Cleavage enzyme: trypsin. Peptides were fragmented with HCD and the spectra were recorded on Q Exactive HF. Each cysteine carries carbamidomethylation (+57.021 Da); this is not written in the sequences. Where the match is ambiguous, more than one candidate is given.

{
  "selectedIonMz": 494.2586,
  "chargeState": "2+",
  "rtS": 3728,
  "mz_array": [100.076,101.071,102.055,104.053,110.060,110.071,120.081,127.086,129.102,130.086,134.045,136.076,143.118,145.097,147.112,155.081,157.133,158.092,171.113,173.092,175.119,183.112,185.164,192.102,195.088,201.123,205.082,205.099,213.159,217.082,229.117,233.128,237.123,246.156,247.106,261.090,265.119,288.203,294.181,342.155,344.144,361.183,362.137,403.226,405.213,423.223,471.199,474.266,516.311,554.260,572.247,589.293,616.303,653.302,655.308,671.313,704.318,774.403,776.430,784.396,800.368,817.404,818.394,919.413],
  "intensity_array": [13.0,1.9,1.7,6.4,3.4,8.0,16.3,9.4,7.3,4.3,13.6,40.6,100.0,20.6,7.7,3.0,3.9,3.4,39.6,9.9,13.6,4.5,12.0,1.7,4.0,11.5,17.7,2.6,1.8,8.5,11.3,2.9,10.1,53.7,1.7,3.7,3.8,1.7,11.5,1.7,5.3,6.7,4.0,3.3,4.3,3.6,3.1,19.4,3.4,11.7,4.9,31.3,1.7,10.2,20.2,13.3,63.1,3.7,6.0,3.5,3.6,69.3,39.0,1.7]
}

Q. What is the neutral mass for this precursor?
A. Applying (m/z − 1.00728) × 2 yields 986.503 Da.

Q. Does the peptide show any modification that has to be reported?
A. None.

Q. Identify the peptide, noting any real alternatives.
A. VAIDDLEGR
Confidence: 0.99

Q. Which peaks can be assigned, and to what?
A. {"143.118": "a2", "817.404": "y7", "704.318": "y6", "171.113": "b2", "589.293": "y5", "474.266": "y4", "175.119": "y1", "201.123": "internal ID-CO", "229.117": "internal ID", "361.183": "y3", "344.144": "internal IDD", "158.092": "y1-NH3", "102.055": "Imm-E"}